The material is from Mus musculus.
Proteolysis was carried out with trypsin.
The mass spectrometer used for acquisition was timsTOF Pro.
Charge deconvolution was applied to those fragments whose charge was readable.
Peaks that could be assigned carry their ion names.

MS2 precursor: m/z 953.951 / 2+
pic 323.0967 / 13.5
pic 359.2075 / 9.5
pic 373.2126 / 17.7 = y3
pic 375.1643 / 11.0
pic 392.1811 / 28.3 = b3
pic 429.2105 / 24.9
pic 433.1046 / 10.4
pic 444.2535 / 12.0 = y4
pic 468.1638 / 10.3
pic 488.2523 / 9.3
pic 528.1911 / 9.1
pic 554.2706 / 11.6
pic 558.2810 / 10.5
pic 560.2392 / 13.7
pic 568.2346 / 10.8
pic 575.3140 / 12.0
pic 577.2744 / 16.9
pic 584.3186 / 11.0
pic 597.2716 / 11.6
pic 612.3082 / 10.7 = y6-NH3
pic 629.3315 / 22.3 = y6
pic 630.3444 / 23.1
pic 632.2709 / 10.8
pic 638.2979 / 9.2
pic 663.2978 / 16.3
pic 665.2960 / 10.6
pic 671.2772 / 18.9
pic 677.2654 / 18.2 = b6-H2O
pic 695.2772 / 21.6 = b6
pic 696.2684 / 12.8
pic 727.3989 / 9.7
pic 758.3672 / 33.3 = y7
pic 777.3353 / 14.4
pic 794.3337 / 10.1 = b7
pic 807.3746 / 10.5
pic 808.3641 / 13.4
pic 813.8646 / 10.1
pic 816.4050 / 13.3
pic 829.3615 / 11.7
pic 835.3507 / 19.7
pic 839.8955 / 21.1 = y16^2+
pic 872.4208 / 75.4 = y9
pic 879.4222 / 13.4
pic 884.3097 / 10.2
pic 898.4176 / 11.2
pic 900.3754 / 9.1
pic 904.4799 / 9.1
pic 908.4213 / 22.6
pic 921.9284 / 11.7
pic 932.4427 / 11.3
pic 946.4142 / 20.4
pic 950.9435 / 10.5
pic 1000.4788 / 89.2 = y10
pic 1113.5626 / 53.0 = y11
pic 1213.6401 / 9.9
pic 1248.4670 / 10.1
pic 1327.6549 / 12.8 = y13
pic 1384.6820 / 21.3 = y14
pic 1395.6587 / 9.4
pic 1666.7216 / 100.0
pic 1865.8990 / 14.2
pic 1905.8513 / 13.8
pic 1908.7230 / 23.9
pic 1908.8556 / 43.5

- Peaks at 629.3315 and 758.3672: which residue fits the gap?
  Gap 129.0357: glutamate (E), residue mass 129.0426.

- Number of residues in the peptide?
  18 residues.

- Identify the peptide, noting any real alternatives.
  {"EVYMGN[Deamidated]VIQGGEGQAPTR": "99%"}

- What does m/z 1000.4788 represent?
  The peak at m/z 1000.4788 comes from y10, that is, the last 10 residues (QGGEGQAPTR), charge 1+.

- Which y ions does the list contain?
  y3, y4, y6, y7, y9, y10, y11, y13, y14 and y16.